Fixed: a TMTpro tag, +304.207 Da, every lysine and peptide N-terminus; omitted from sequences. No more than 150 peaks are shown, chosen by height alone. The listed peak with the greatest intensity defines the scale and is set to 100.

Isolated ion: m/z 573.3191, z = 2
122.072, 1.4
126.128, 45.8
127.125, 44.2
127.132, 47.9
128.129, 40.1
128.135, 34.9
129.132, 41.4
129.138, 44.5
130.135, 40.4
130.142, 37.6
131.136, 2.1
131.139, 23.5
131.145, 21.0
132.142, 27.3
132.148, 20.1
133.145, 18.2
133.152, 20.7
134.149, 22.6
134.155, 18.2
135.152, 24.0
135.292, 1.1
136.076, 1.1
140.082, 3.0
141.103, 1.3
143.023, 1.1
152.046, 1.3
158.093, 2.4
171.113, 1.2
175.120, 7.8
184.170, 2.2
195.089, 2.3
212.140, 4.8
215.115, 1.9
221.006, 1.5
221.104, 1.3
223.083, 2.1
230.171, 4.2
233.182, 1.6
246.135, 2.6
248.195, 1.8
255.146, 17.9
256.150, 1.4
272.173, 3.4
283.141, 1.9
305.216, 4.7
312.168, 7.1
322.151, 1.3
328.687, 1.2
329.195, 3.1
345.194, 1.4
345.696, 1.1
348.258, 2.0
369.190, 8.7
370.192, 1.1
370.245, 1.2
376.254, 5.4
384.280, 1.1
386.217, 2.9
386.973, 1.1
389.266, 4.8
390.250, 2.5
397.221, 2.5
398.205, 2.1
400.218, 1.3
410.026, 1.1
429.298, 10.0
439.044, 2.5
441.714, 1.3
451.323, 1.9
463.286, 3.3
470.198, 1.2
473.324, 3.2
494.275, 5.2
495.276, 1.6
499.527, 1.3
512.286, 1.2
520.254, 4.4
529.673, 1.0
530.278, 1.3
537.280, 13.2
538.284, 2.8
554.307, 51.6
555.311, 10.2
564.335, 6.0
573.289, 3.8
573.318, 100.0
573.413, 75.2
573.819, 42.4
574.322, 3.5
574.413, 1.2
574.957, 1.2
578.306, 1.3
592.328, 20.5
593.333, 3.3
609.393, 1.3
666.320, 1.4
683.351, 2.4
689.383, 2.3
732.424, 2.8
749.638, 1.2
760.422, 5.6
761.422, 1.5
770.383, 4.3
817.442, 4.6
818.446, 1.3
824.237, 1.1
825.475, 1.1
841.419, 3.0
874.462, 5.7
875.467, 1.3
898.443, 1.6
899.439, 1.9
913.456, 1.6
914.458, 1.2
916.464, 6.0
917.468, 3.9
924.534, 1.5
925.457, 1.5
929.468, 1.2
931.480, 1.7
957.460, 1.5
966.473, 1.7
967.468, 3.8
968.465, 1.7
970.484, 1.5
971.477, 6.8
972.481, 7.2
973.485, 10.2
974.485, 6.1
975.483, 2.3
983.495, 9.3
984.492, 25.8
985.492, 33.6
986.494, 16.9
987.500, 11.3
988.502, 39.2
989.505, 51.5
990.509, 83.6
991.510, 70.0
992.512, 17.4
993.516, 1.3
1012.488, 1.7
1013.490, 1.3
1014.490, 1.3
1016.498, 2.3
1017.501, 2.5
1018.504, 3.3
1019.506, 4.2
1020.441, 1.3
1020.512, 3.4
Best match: ASEPAGGPR, 99%
Molecular formula: C42[13C]7H81N13[15N]2O16
Calculated mass: 1144.6161 Da
From protein: Ataxin-2-like protein (Atxn2l, Q7TQH0)
Protein positions: 165-173
Neutral mass: 1144.624 Da
Residues whose order the peaks leave open: none
What each peak is:
ion	m/z
reporter ion	126.128
reporter ion	127.125
reporter ion	127.132
reporter ion	128.129
reporter ion	128.135
reporter ion	129.132
reporter ion	129.138
reporter ion	130.135
reporter ion	130.142
reporter ion	131.136
reporter ion	131.139
reporter ion	131.145
reporter ion	132.142
reporter ion	132.148
reporter ion	133.145
reporter ion	133.152
reporter ion	134.149
reporter ion	134.155
reporter ion	135.152
y1-NH3	158.093
y1	175.120
y2-NH3	255.146
y2-NH3 M+1	256.150
y2	272.173
internal-PAGG	283.141
intact tag	305.216
y3-NH3	312.168
y3	329.195
a1	348.258
y4-NH3	369.190
y4-NH3 M+1	370.192
b1	376.254
y4	386.217
b2	463.286
y6-NH3	537.280
y6-NH3 M+1	538.284
y6	554.307
y6 M+1	555.311
a3	564.335
precursor++	573.318
precursor++ M+1	573.819
precursor++ M+2	574.322
b3	592.328
b3 M+1	593.333
y7-NH3	666.320
y7	683.351
b4	689.383
a5	732.424
b5	760.422
b5 M+1	761.422
y8	770.383
b6	817.442
b6 M+1	818.446
b7	874.462
b7 M+1	875.467

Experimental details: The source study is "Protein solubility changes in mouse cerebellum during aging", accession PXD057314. Taxonomy: Mus musculus. Conditions of this sample: run type: fraction series; material: cerebellum; fraction: 30. The peptides result from digestion with trypsin. Recorded with HCD fragmentation (instrument: Orbitrap Exploris 480).